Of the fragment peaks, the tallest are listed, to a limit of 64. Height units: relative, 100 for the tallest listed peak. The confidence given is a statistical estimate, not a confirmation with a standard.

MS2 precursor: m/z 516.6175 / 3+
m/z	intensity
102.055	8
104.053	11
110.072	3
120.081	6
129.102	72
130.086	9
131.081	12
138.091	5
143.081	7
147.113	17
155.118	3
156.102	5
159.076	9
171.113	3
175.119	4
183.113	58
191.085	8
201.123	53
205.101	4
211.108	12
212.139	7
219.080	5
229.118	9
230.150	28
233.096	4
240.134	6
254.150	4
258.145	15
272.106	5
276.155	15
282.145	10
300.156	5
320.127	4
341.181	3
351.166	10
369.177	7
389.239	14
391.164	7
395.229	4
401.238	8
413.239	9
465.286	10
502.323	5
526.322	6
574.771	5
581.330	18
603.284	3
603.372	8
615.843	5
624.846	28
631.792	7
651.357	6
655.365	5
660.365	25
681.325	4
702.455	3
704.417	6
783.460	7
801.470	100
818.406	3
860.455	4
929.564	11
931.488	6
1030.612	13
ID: Q(deam)VASMTKPTTIIEK, probability 0.99
Mods: deamidation on Q1
Monoisotopic mass: 1546.8276 Da
Precursor error: +2.0 ppm
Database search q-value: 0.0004
Species: Homo sapiens
Measured neutral mass: 1546.831 Da
Fragment matches:
102.055	8	a1
104.053	11	imm M
110.072	3	?
120.081	6	?
129.102	72	y1-H2O
130.086	9	y1-NH3
131.081	12	int. AS-CO
138.091	5	?
143.081	7	?
147.113	17	y1
155.118	3	?
156.102	5	?
159.076	9	int. AS
171.113	3	int. VA
175.119	4	?
183.113	58	?
191.085	8	int. SM-CO
201.123	53	a2
205.101	4	int. MT-CO
211.108	12	b2-H2O
212.139	7	int. TK-H2O
219.080	5	int. SM
229.118	9	b2
230.150	28	int. TK
233.096	4	int. MT
240.134	6	?
254.150	4	?
258.145	15	y2-H2O
272.106	5	?
276.155	15	y2
282.145	10	b3-H2O
300.156	5	b3
320.127	4	int. SMT
341.181	3	?
351.166	10	?
369.177	7	b4-H2O
389.239	14	y3
391.164	7	int. ASMT
395.229	4	?
401.238	8	y7(2+)
413.239	9	int. PTTI
465.286	10	y8(2+)
502.323	5	y4
526.322	6	int. PTTII
574.771	5	?
581.330	18	y10(2+)
603.284	3	?
603.372	8	y5
615.843	5	y11-H2O(2+)
624.846	28	y11(2+)
631.792	7	?
651.357	6	y12-H2O(2+)
655.365	5	int. PTTIIE
660.365	25	y12(2+)
681.325	4	?
702.455	3	?
704.417	6	y6
783.460	7	y7-H2O
801.470	100	y7
818.406	3	?
860.455	4	?
929.564	11	y8
931.488	6	?
1030.612	13	y9

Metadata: Sample species: Homo sapiens. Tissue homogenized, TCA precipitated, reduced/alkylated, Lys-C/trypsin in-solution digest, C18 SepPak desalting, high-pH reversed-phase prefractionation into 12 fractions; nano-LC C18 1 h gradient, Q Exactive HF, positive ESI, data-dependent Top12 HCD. Conditions of this sample: material: right atrium biopsy; clinical group: mitral valve regurgitation; fraction: 7. Digestion was done with trypsin. Precursor fragmentation: HCD.